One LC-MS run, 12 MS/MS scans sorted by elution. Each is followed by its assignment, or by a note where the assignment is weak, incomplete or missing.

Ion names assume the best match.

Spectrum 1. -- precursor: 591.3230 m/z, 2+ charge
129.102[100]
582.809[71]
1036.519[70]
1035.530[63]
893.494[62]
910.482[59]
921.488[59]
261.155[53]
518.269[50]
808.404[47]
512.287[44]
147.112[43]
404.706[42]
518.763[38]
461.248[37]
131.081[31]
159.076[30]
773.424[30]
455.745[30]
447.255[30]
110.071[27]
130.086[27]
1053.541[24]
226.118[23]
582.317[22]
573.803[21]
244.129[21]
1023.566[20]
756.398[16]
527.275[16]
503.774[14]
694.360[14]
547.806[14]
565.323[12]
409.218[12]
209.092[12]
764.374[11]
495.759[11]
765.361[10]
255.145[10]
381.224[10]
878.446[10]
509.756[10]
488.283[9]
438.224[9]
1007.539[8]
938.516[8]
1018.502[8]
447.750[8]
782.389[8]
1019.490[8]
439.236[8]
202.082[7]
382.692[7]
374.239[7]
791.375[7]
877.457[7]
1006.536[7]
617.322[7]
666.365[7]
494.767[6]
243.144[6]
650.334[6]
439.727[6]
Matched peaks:
147.112 → y1
261.155 → y2
374.239 → y3
488.283 → y4
617.322 → y5
773.424 → y6
910.482 → y7
455.745 → y7^2
1023.566 → y8
512.287 → y8^2
547.806 → y9^2
159.076 → b2
409.218 → b4
565.323 → b5
694.360 → b6
808.404 → b7
404.706 → b7^2
921.488 → b8
461.248 → b8^2
1035.530 → b9
518.269 → b9^2
129.102 → y1-H2O
130.086 → y1-NH3
243.144 → y2-H2O
244.129 → y2-NH3
756.398 → y6-NH3
1006.536 → y8-NH3
503.774 → y8-NH3^2
791.375 → b7-NH3
1018.502 → b9-NH3
509.756 → b9-NH3^2
131.081 → a2
381.224 → a4
666.365 → a6
893.494 → a8
1007.539 → a9
582.317 → precursor-H2O^2
582.809 → precursor-NH3^2
110.071 → immonium H
Candidate: SALHRENLNK - very strong, 99%
Modified residues: none
Theoretical neutral mass: 1180.6313 Da
Bonds covered: 9 of 9
Observed mass: 1180.631 Da
Termini: one end was not made by the enzyme
Order not fixed by the main ion series: none

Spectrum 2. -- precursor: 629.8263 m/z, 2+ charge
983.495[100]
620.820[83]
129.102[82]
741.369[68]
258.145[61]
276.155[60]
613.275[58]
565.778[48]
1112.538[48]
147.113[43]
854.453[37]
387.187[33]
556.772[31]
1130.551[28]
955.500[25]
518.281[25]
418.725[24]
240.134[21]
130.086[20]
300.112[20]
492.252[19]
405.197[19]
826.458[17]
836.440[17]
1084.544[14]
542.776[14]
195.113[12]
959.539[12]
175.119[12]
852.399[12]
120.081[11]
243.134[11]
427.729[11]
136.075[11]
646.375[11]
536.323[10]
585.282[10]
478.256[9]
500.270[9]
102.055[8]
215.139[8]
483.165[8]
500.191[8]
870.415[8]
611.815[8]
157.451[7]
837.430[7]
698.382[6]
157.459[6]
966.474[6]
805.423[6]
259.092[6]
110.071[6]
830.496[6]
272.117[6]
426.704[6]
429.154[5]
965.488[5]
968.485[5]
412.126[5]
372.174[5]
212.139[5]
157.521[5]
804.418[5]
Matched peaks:
147.113 → y1
276.155 → y2
405.197 → y3
518.281 → y4
646.375 → y5
830.496 → y7
959.539 → y8
300.112 → b2
429.154 → b3
500.191 → b4
613.275 → b5
741.369 → b6
854.453 → b7
427.729 → b7^2
983.495 → b8
492.252 → b8^2
1112.538 → b9
556.772 → b9^2
129.102 → y1-H2O
130.086 → y1-NH3
258.145 → y2-H2O
387.187 → y3-H2O
500.270 → y4-H2O
412.126 → b3-NH3
483.165 → b4-NH3
836.440 → b7-H2O
837.430 → b7-NH3
418.725 → b7-H2O^2
965.488 → b8-H2O
966.474 → b8-NH3
272.117 → a2
585.282 → a5
826.458 → a7
955.500 → a8
1084.544 → a9
620.820 → precursor-H2O^2
215.139 → internal LE-CO
243.134 → internal LE
259.092 → internal EE
372.174 → internal LEE
102.055 → immonium E
Candidate: C[Pyro-carbamidomethyl]REALKLEEK - moderate, 75%
Observed mass: 1257.638 Da

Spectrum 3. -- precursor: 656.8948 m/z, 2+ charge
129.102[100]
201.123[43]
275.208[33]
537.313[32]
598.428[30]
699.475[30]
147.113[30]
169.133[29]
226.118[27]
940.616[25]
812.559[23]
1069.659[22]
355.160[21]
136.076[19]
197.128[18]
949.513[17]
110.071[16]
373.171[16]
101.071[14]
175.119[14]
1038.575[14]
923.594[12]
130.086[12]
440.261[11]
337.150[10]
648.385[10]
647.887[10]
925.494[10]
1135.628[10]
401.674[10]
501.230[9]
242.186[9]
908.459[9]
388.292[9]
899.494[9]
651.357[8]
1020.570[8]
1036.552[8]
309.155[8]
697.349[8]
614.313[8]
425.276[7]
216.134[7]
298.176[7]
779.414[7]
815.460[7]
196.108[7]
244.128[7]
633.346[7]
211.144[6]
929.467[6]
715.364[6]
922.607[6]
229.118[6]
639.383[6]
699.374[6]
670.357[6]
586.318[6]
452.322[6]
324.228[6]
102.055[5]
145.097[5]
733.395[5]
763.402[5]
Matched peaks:
147.113 → y1
275.208 → y2
388.292 → y3
598.428 → y5
699.475 → y6
812.559 → y7
940.616 → y8
1069.659 → y9
244.128 → b2
373.171 → b3
501.230 → b4
614.313 → b5
715.364 → b6
925.494 → b8
1038.575 → b9
129.102 → y1-H2O
130.086 → y1-NH3
922.607 → y8-H2O
923.594 → y8-NH3
226.118 → b2-H2O
355.160 → b3-H2O
697.349 → b6-H2O
1020.570 → b9-H2O
216.134 → a2
586.318 → a5
647.887 → precursor-H2O^2
648.385 → precursor-NH3^2
211.144 → internal PL
242.186 → internal IK
324.228 → internal PLI
425.276 → internal LTPL
452.322 → internal PLIK
101.071 → immonium Q
102.055 → immonium E
Candidate: [Formyl]-SKEQLTPLIKK - weak, 50%; alternatively S[Formyl]KEQLTPLIKK - weak, 40%
Observed mass: 1311.775 Da

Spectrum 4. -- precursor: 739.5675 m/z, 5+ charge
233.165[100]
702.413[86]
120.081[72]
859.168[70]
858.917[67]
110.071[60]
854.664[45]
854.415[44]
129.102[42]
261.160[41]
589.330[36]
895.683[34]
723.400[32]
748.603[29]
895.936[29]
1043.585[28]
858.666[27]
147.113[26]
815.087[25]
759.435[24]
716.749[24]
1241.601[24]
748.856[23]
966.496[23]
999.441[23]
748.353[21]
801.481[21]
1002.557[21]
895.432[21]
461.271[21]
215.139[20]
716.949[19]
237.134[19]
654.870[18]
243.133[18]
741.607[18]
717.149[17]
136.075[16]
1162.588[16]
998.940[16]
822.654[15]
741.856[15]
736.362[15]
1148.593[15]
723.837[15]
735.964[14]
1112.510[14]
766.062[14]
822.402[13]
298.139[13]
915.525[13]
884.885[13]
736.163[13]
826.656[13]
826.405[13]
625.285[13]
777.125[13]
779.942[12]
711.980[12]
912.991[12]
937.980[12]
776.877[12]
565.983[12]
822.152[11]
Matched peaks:
147.113 → y1
461.271 → y4
589.330 → y5
702.413 → y6
801.481 → y7
1043.585 → y10
654.870 → y12^2
723.400 → y13^2
779.942 → y14^2
565.983 → y15^3
912.991 → y16^2
1148.593 → y21^2
766.062 → y21^3
815.087 → y22^3
261.160 → b2
1112.510 → b9
625.285 → b10^2
884.885 → b15^2
998.940 → b17^2
711.980 → b18^3
129.102 → y1-H2O
233.165 → a2
110.071 → immonium H
120.081 → immonium F
136.075 → immonium Y
999.441 → b17^2 M+1
Candidate: LFEENKGMYHFDADAVEHLHHKGNAVLQSQVK via the M+2 peak - very strong, 98%
Modified residues: none
Theoretical neutral mass: 3690.8001 Da
Bonds covered: 16 of 31
Observed mass: 3692.801 Da (M+2 peak)
Order not fixed by the main ion series: L1-F2, E3-Y9, D12-A15, H21-K22, G23-A25, S29-V31

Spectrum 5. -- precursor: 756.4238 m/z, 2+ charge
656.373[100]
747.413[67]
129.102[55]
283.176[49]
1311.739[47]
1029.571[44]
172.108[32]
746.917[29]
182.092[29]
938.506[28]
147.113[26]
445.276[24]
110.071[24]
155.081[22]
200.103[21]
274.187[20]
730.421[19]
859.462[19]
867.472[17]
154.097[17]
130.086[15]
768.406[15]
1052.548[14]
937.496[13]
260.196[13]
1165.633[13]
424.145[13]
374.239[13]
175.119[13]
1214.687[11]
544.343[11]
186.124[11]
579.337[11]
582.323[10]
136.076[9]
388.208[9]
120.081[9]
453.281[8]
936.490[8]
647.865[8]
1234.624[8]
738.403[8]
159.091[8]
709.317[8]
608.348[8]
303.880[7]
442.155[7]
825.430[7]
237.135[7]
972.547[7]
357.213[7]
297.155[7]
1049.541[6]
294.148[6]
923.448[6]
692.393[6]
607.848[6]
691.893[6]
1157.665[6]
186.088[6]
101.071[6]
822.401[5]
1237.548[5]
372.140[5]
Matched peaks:
147.113 → y1
260.196 → y2
374.239 → y3
445.276 → y4
544.343 → y5
730.421 → y6
859.462 → y7
972.547 → y8
1029.571 → y9
1157.665 → y10
579.337 → y10^2
1214.687 → y11
607.848 → y11^2
1311.739 → y12
656.373 → y12^2
691.893 → y13^2
200.103 → b2
297.155 → b3
129.102 → y1-H2O
130.086 → y1-NH3
357.213 → y3-NH3
647.865 → y12-NH3^2
182.092 → b2-H2O
1049.541 → b10-NH3
1234.624 → b12-NH3
101.071 → a1
172.108 → a2
746.917 → precursor-H2O^2
747.413 → precursor-NH3^2
155.081 → internal PG
186.088 → internal AN
186.124 → internal GK
283.176 → internal PGK
453.281 → internal PGKGL
582.323 → internal PGKGLE
159.091 → immonium W
608.348 → y11^2 M+1
692.393 → y13^2 M+1
Candidate: QAPGKGLEWVANIK via the M+1 peak - very strong, 99%
Modified residues: none
Theoretical neutral mass: 1509.8304 Da
Bonds covered: 13 of 13
Observed mass: 1510.833 Da (M+1 peak)
Order not fixed by the main ion series: none

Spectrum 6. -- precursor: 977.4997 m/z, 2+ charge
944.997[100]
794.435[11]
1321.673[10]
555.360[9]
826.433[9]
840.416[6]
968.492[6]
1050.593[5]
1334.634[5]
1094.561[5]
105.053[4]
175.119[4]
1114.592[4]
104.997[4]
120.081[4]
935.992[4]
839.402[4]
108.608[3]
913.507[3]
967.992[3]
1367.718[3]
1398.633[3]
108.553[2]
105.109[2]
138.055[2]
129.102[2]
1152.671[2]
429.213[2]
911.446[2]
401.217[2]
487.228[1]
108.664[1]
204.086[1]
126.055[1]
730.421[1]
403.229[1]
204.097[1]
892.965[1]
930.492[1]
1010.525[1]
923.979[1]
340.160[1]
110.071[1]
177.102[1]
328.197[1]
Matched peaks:
175.119 → y1
555.360 → y5
1114.592 → y10
826.433 → y14^2
839.402 → b7
1398.633 → b12
328.197 → y3-NH3
1050.593 → y10-CH4SO
794.435 → y14-CH4SO^2
1334.634 → b12-CH4SO
944.997 → precursor-CH4SO^2
967.992 → precursor-H2O^2
968.492 → precursor-NH3^2
120.081 → immonium F
Candidate: VSDSFFRPSVM[Oxidation]EPILGR via the M+1 peak - strong, 85%
Modified residues: oxidation on M11
Theoretical neutral mass: 1951.9826 Da
Bonds covered: 4 of 16
Observed mass: 1952.985 Da (M+1 peak)
Order not fixed by the main ion series: V1-D3, S4-R7, P8-E12, P13-G16

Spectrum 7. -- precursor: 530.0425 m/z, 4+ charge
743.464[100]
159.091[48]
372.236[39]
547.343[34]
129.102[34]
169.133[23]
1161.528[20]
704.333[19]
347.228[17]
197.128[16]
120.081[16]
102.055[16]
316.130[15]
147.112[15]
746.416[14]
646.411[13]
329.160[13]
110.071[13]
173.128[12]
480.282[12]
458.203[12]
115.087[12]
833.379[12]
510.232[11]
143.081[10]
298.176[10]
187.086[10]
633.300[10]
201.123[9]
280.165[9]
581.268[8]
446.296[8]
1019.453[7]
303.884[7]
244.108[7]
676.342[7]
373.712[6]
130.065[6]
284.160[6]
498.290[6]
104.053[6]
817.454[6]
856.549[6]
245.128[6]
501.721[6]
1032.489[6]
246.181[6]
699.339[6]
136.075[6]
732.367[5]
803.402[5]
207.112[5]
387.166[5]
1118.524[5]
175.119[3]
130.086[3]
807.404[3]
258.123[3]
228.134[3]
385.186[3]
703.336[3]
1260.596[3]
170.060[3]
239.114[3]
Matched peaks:
147.112 → y1
246.181 → y2
347.228 → y3
446.296 → y4
547.343 → y5
646.411 → y6
743.464 → y7
372.236 → y7^2
856.549 → y8
143.081 → b2
329.160 → b3
458.203 → b4
1032.489 → b10
1161.528 → b11
581.268 → b11^2
1260.596 → b12
129.102 → y1-H2O
130.086 → y1-NH3
115.087 → a2
169.133 → internal PV-CO
173.128 → internal VT-CO
197.128 → internal PV
201.123 → internal VT
258.123 → internal AW
280.165 → internal PVT-H2O
298.176 → internal PVT
316.130 → internal WE
387.166 → internal AWE
498.290 → internal PVTVT
102.055 → immonium E
120.081 → immonium F
159.091 → immonium W
Candidate: AAWEAGKFGNEVIPVTVTVK via the M+1 peak - very strong, 99%
Modified residues: none
Theoretical neutral mass: 2115.1364 Da
Bonds covered: 13 of 19
Observed mass: 2116.141 Da (M+1 peak)
Order not fixed by the main ion series: A5-N10

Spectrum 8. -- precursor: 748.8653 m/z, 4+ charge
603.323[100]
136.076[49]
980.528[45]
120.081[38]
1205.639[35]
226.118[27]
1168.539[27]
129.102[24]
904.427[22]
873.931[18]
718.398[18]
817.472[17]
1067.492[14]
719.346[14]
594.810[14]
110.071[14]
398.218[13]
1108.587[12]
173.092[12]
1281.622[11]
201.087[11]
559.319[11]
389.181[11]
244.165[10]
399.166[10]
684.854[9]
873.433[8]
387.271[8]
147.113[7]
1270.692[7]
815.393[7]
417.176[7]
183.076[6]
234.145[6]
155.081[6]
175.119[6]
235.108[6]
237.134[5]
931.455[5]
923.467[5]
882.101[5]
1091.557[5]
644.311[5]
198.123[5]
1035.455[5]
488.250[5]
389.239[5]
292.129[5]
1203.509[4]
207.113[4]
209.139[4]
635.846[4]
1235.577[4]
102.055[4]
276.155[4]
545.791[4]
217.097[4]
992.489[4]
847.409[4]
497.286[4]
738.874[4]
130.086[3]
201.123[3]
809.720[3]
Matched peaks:
175.119 → y1
387.271 → y3
559.319 → y5
719.346 → y6
847.409 → y7
904.427 → y8
1067.492 → y9
1168.539 → y10
1281.622 → y11
815.393 → y21^3
882.101 → y23^3
201.087 → b2
183.076 → b2-H2O
417.176 → b4-H2O
102.055 → a1
173.092 → a2
120.081 → immonium F
136.076 → immonium Y
Candidate: EAFSLFDRTPTGEMKITYGQC[Carbamidomethyl]GDVLR via the M+1 peak - very strong, 99%
Modified residues: carbamidomethylation on C21
Theoretical neutral mass: 2990.4266 Da
Bonds covered: 12 of 25
Observed mass: 2991.432 Da (M+1 peak)
Order not fixed by the main ion series: E1-A2, S4-L5, F6-K15, G22-D23, V24-L25

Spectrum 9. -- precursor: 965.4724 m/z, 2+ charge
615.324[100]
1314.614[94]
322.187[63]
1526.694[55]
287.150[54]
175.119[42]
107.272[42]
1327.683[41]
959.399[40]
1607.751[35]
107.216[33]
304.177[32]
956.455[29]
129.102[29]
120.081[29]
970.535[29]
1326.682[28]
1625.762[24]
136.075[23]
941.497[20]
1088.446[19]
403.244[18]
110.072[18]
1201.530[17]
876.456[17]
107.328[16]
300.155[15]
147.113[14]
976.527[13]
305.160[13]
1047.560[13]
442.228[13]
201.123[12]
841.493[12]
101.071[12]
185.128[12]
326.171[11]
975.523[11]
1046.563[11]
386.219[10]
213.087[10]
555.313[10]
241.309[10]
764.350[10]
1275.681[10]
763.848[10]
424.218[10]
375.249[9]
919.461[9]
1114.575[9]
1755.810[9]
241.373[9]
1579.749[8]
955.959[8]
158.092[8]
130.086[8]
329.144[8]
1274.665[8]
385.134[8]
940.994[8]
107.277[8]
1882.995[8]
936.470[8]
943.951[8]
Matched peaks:
175.119 → y1
322.187 → y2
959.399 → y7
1088.446 → y8
1201.530 → y9
1314.614 → y10
1526.694 → y12
763.848 → y12^2
1625.762 → y13
304.177 → b2
403.244 → b3
615.324 → b5
841.493 → b7
970.535 → b8
1607.751 → b13
158.092 → y1-NH3
305.160 → y2-NH3
287.150 → b2-NH3
386.219 → b3-NH3
375.249 → a3
1579.749 → a13
955.959 → precursor-H2O^2
956.455 → precursor-NH3^2
213.087 → internal PD
300.155 → internal LEG
326.171 → internal PDL
101.071 → immonium Q
120.081 → immonium F
136.075 → immonium Y
764.350 → y12^2 M+1
Candidate: FRVPDLLEGC[Carbamidomethyl]QYEFR via the M+1 peak - very strong, 99%
Modified residues: carbamidomethylation on C10
Theoretical neutral mass: 1927.9251 Da
Bonds covered: 8 of 14
Observed mass: 1928.930 Da (M+1 peak)
Order not fixed by the main ion series: F1-R2, P4-D5, G9-E13

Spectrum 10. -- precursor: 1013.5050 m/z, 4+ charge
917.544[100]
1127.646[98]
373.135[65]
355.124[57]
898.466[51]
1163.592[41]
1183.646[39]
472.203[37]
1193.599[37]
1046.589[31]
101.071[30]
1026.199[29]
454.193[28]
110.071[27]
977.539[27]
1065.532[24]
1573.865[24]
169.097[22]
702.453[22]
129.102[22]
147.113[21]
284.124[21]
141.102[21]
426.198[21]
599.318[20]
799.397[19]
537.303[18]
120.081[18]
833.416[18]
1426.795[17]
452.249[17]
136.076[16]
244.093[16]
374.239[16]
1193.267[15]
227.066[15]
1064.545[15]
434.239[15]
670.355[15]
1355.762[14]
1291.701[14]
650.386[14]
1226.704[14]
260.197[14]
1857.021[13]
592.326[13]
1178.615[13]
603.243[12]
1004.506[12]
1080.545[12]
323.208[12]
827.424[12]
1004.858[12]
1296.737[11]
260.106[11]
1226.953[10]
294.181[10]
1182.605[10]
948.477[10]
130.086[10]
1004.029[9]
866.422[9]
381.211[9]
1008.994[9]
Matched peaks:
147.113 → y1
260.197 → y2
374.239 → y3
537.303 → y4
650.386 → y5
917.544 → y8
1046.589 → y9
1183.646 → y10
592.326 → y10^2
1296.737 → y11
1004.029 → y17^2
1182.605 → y20^2
1026.199 → y26^3
1193.267 → y30^3
373.135 → b3
472.203 → b4
603.243 → b5
129.102 → y1-H2O
130.086 → y1-NH3
227.066 → b2-H2O
355.124 → b3-H2O
454.193 → b4-H2O
141.102 → internal PA-CO
169.097 → internal PA
244.093 → internal DQ
260.106 → internal MQ
323.208 → internal PPK
101.071 → immonium Q
110.071 → immonium H
120.081 → immonium F
136.076 → immonium Y
1193.599 → y30^3 M+1
Candidate: EDQVMQQNPPKFDKIEDMAM[Oxidation]LTFLHEPAVLYNLK via the M+2 peak - weak, 50%; alternatively EDQVMQQNPPKFDKIEDM[Oxidation]AMLTFLHEPAVLYNLK via the M+2 peak - weak, 40%
Observed mass: 4049.991 Da (M+2 peak)

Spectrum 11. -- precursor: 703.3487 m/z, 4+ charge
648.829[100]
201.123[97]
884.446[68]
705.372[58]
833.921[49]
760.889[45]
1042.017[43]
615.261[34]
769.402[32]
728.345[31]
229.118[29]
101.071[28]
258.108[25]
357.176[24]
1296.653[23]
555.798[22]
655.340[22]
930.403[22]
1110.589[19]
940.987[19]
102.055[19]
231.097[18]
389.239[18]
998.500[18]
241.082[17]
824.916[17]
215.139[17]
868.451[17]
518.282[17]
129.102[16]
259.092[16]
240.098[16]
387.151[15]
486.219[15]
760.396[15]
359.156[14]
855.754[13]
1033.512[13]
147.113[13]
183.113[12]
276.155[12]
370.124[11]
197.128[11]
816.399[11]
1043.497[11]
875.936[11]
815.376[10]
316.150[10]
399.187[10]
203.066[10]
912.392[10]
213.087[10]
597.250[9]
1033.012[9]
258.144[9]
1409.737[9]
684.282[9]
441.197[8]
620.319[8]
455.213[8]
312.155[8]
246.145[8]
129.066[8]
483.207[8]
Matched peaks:
147.113 → y1
276.155 → y2
389.239 → y3
518.282 → y4
655.340 → y5
868.451 → y7
1110.589 → y10
555.798 → y10^2
620.319 → y11^2
1296.653 → y12
648.829 → y12^2
1409.737 → y13
705.372 → y13^2
769.402 → y14^2
833.921 → y15^2
884.446 → y16^2
940.987 → y17^2
998.500 → y18^2
1042.017 → y19^2
229.118 → b2
357.176 → b3
486.219 → b4
615.261 → b5
728.345 → b6
815.376 → b7
930.403 → b8
1043.497 → b9
129.102 → y1-H2O
258.144 → y2-H2O
760.396 → y14-H2O^2
760.889 → y14-NH3^2
824.916 → y15-H2O^2
875.936 → y16-NH3^2
1033.012 → y19-H2O^2
1033.512 → y19-NH3^2
597.250 → b5-H2O
912.392 → b8-H2O
201.123 → a2
197.128 → internal LT-H2O
203.066 → internal SD
213.087 → internal TE-H2O
215.139 → internal LT
231.097 → internal TE
240.098 → internal QE-H2O
241.082 → internal EE-H2O
258.108 → internal QE
259.092 → internal EE
316.150 → internal ISD
359.156 → internal TEQ
387.151 → internal QEE
101.071 → immonium Q
102.055 → immonium E
Candidate: N[Deamidated]LQEEISDLTEQLGEGGKNVHELEK - very strong, 98%
Modified residues: deamidation on N1
Theoretical neutral mass: 2809.3618 Da
Bonds covered: 20 of 24
Observed mass: 2809.366 Da
Order not fixed by the main ion series: N1-L2, G16-K18, N19-V20

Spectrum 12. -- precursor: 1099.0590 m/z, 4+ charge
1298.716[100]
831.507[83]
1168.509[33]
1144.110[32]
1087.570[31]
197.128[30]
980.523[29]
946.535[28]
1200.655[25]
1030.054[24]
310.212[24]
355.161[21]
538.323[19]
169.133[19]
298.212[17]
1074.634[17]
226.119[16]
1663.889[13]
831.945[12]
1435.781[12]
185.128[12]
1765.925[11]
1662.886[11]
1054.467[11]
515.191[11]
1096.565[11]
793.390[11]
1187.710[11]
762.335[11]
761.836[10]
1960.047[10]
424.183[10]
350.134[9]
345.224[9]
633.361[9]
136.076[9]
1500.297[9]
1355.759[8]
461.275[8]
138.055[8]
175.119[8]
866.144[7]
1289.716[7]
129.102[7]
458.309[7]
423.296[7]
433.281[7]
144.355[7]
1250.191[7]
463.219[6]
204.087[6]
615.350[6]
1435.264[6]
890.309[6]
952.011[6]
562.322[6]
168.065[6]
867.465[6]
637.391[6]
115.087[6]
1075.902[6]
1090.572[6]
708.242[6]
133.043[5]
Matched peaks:
175.119 → y1
345.224 → y3
458.309 → y4
831.507 → y7
946.535 → y8
1074.634 → y9
1187.710 → y10
952.011 → y16^2
1960.047 → y17
980.523 → y17^2
1030.054 → y18^2
1087.570 → y19^2
1144.110 → y20^2
1200.655 → y21^2
1250.191 → y22^2
1298.716 → y23^2
866.144 → y23^3
1435.264 → y25^2
185.128 → b2
298.212 → b3
461.275 → b4
562.322 → b5
633.361 → b6
793.390 → b7
1054.467 → b10
1168.509 → b11
1289.716 → y23-H2O^2
615.350 → b6-H2O
433.281 → a4
169.133 → internal PV-CO
197.128 → internal PV
226.119 → internal PQ
310.212 → internal LPV
355.161 → internal PQE
423.296 → internal LPVI
515.191 → internal PQEC[Carbamidomethyl]
538.323 → internal PVILD
637.391 → internal PVILDV
133.043 → immonium C(cam)
136.076 → immonium Y
Candidate: LALYTAC[Carbamidomethyl]GGM[Oxidation]NPQEC[Carbamidomethyl]LPVILDVGTENEELLKDPLYIGLR via the M+2 peak - very strong, 99%
Modified residues: carbamidomethylation on C7, oxidation on M10 and carbamidomethylation on C15
Theoretical neutral mass: 4390.1899 Da
Bonds covered: 24 of 38
Observed mass: 4392.207 Da (M+2 peak)
Order not fixed by the main ion series: L1-A2, G8-M10, P12-E14, C15-L16, T24-L29, P33-Y35, G37-L38

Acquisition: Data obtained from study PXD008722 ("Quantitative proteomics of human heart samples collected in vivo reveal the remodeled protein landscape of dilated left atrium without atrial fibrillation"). Material from Homo sapiens was analysed. The sample: material: right atrium biopsy; clinical group: mitral valve regurgitation; fraction: 4. Digestion of the proteins employed trypsin. MS instrument: Q Exactive | fragmentation: HCD.